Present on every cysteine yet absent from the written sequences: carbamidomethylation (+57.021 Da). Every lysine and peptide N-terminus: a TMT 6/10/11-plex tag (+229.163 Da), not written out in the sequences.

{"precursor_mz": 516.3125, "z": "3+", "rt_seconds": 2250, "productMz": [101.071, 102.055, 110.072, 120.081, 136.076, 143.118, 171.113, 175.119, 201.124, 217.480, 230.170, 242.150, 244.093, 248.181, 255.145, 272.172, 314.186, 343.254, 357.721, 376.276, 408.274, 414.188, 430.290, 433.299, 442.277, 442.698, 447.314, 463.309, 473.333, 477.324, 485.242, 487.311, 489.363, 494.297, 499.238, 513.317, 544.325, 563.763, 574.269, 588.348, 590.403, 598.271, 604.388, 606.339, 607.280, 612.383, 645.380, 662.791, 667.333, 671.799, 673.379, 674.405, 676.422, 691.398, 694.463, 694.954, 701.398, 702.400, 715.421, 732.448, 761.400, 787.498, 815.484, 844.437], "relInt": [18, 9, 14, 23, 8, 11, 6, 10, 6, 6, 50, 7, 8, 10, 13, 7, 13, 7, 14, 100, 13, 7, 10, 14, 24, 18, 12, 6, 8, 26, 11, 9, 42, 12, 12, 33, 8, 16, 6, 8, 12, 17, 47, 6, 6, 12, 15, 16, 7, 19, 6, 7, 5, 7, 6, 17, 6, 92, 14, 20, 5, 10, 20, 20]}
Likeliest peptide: SIGTGGIQDLK (prob. 0.98)
Chemical formula: C62[13C]8H121N15[15N]2O21
Calculated mass: 1545.9132 Da
Intensity explained: 45%
Bond coverage: 8 of 10
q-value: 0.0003
Protein's organism: Rattus norvegicus
Neutral mass: 1545.916 Da
Residues whose order the peaks leave open: S1-I2, T4-G5
Assigned peaks: Imm-Q 101.071 | cleaved tag 230.170 | y4-H2O(2+) 357.721 | y1 376.276 | b2 430.290 | b3 487.311 | y2 489.363 | y3 604.388 | b5 645.380 | a6 674.405 | b6 702.400 | y4-NH3 715.421 | y4 732.448 | b7 815.484

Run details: This one is from Rattus norvegicus. Experimental condition: material: adenohypophysis; multiplexed conditions: negative control and GnRH (gonadorelin) treated. Digestion was done with trypsin. Setup: Q Exactive HF, HCD.